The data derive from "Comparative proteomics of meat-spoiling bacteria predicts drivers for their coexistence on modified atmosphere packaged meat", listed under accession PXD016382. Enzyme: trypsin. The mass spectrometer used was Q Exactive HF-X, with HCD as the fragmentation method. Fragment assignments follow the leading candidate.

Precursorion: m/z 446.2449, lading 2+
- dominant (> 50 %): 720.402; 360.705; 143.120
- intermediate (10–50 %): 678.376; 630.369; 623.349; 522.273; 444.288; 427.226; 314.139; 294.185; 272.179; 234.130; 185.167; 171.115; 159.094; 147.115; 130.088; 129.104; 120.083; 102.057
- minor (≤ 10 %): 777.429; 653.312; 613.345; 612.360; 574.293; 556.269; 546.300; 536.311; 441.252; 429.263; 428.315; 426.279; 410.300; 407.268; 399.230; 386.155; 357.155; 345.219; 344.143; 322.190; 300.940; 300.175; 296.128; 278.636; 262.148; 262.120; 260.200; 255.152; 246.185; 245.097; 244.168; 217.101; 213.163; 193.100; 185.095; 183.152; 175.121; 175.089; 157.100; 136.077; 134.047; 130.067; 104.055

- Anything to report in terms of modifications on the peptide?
  No, none.

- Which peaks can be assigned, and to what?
  147.115: y1 +K; 246.185: y2 +V; 444.288: y4 +PT; 630.369: y5 +W; 262.120: b2 +NF; 129.104: y1-H2O; 130.088: y1-NH3; 426.279: y4-H2O; 612.360: y5-H2O; 613.345: y5-NH3; 245.097: b2-NH3; 234.130: a2; 120.083: immonium F; 159.094: immonium W

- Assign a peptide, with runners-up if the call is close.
  - NFWPTVK (99%)